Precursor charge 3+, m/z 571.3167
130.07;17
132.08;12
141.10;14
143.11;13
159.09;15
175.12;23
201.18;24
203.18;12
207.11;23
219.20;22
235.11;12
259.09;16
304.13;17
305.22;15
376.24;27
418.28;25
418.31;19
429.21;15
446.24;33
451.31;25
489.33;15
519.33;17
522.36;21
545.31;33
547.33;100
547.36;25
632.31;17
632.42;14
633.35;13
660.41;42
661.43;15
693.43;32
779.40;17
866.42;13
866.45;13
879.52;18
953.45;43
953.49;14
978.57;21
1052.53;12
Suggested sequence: [iTRAQ8plex]-LEIVSSFSVGVDR
Posterior probability: 99%
Other candidates: none
PTMs: an iTRAQ 8-plex tag on the N-terminus; Monoisotopic mass: 1710.9459 Da; Precursor error: -10.3 ppm; Share of listed intensity explained: 50%; Cleavages seen: 10 of 12; Precursor neutral mass: 1710.928 Da; Order taken from the database: G10-D12
Peak identities: y1 175.12 | internal SF-CO 207.11 | internal SF 235.11 | b1 418.31 | y4-NH3 429.21 | y4 446.24 | a2 519.33 | y5 545.31 | b2 547.33 | y6 632.31 | a3 632.42 | b3 660.41 | y7 779.40 | y8 866.45 | y9 953.45 | y10 1052.53

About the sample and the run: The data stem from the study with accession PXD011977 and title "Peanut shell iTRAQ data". Source species: Arachis hypogaea. Sample conditions: run type: fraction series; material: shell; extract: high-pH reversed-phase peptide fraction; itraq channels: mixed treatment conditions. The digesting enzyme was trypsin. Measurements were performed with TripleTOF 5600 as the instrument.